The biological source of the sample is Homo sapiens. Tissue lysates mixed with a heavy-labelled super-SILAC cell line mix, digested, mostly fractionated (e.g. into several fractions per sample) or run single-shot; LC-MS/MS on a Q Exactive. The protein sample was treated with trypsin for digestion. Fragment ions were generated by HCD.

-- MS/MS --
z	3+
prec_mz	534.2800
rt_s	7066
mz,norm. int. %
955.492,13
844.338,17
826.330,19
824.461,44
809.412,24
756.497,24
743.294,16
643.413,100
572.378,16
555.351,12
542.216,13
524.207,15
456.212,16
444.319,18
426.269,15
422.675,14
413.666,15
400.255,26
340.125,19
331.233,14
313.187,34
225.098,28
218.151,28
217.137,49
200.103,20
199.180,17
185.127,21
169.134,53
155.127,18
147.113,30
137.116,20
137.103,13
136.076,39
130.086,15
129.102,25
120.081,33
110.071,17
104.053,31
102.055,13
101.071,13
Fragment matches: imm Q (101.071); imm H (110.071); y1-H2O (129.102); y1-NH3 (130.086); y1 (147.113); internal-LA (185.127); internal-AQ (200.103); y2 (218.151); b2 (225.098); internal-LAQ (313.187); y3 (331.233); b3 (340.125); b8-H2O++ (413.666); b8++ (422.675); internal-LAQL (426.269); y4 (444.319); b5-H2O (524.207); b5 (542.216); y5-NH3 (555.351); y5 (572.378); y6 (643.413); b7 (743.294); y7 (756.497); b8-H2O (826.330); b8 (844.338)
Possible sequences:
  SHDTTSNTLAQLLAK picked at isotope +1 - highly likely, 90%
Theoretical neutral mass: 1598.8264 Da; Share of listed intensity explained: 58%; Bonds covered: 11 of 14; From protein: Caveolae-associated protein 3 (CAVIN3, Q969G5); Protein's organism: Homo sapiens; Precursor neutral mass: 1599.818 Da (M+1 peak); Order not shown by the fragments: S1-H2, S6-N7